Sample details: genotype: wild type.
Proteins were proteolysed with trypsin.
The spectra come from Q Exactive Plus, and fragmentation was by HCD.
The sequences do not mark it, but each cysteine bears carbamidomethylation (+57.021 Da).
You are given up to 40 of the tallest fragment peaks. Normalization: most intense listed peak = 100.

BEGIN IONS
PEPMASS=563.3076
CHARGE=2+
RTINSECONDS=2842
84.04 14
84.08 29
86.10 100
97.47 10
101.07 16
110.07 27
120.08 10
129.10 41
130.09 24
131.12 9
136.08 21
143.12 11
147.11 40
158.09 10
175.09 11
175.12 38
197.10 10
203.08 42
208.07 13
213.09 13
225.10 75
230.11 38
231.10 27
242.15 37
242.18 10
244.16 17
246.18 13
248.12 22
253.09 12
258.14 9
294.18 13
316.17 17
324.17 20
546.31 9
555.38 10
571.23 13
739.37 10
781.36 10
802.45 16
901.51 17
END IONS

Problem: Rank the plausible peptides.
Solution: SHVSCPLVVK
Chance of being right: 99%

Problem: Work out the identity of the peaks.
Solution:
84.08: immonium K-NH3
86.10: immonium L/I
110.07: immonium H
129.10: y1-H2O
130.09: y1-NH3
147.11: y1
197.10: a2
225.10: b2
246.18: y2
324.17: b3
555.38: y5
571.23: b5
781.36: b7
802.45: y7
901.51: y8

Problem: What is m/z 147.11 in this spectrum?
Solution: The ion y1 gives the peak at m/z 147.11; it corresponds to the last residue (K), charge 1+.

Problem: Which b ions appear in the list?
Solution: b2, b3, b5 and b7.

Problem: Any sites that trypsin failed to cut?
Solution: Zero missed sites.